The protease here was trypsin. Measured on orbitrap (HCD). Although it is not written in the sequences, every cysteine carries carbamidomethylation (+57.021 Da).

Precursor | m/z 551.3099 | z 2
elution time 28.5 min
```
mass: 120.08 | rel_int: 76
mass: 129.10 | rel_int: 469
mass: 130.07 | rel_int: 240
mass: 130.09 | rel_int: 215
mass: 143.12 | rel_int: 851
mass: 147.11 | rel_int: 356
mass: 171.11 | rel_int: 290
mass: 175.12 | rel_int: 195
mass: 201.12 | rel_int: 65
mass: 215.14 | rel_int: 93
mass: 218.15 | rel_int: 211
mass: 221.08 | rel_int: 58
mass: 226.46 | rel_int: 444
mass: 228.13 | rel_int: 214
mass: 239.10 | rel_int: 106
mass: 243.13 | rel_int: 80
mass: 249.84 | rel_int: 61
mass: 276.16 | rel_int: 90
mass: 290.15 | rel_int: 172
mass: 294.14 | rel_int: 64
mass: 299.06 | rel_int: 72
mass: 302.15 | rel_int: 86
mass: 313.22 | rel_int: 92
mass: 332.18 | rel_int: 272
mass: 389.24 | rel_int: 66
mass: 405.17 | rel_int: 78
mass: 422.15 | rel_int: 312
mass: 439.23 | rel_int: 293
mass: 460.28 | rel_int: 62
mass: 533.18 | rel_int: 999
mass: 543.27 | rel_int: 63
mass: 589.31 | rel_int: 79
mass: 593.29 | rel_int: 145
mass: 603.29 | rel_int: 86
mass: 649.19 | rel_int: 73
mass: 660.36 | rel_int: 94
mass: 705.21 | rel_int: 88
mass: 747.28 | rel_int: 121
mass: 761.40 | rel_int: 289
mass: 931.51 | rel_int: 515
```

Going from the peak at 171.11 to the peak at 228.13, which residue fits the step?
For a gap of 57.02, the match is glycine (G), with residue mass 57.02.

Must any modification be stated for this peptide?
No.

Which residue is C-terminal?
Lysine, symbol K.

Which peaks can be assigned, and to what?
147.11 y1 +K
276.16 y2 +E
389.24 y3 +L
460.28 y4 +A
589.31 y5 +E
660.36 y6 +A
761.40 y7 +T
931.51 y9 +GL
171.11 b2 +AV
228.13 b3 +G
129.10 y1-H2O
130.09 y1-NH3
143.12 a2

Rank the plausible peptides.
AVGLTAEALEK
P(correct): 99%

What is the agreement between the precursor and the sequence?
Computed m/z 551.3111, giving -2.3 ppm error.

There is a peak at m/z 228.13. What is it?
Identity of m/z 228.13: b3 - the first 3 residues (AVG), charge 1+.

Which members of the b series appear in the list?
b2 and b3.